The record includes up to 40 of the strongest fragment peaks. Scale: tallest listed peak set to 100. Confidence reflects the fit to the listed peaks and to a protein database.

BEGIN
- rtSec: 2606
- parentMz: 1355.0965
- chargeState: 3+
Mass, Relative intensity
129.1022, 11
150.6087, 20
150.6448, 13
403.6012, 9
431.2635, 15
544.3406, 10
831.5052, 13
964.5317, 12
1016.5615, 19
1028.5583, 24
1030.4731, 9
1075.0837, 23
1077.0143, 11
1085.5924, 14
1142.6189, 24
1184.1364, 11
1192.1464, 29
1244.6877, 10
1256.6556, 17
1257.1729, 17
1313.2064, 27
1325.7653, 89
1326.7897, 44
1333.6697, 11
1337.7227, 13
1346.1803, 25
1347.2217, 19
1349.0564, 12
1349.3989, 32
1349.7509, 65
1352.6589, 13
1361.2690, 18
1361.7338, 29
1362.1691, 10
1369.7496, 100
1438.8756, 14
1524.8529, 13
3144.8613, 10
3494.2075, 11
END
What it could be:
  KIYVIVDRQEGAKENLAQNNVELIPLVTIEELGLNK	90%
Mods: none; Intensity explained: 56%; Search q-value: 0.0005; Source protein: Orotate phosphoribosyltransferase (pyrE, Q6LX60); Taxon: Methanococcus maripaludis
Ions assigned: {"y4": 431.2635, "y5": 544.3406, "y9": 1016.5615, "y12": 1325.7653, "y13": 1438.8756, "b7": 831.5052, "b10": 1244.6877, "b17 2+": 964.5317, "b18 2+": 1028.5583, "b19 2+": 1085.5924, "b20 2+": 1142.6189, "b21 2+": 1192.1464, "b22 2+": 1256.6556, "b23 2+": 1313.2064, "b24 2+": 1369.7496, "y1-H2O": 129.1022, "y24-NH3 2+": 1337.7227, "precursor-H2O 3+": 1349.0564, "precursor-NH3 3+": 1349.3989}

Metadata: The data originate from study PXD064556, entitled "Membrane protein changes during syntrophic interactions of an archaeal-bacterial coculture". Organisms in this study: Nitratidesulfovibrio vulgaris str. Hildenborough and Methanococcus maripaludis S2. Proteolysis was carried out with trypsin. Fragment spectra were generated by HCD and measured on Orbitrap Exploris 480.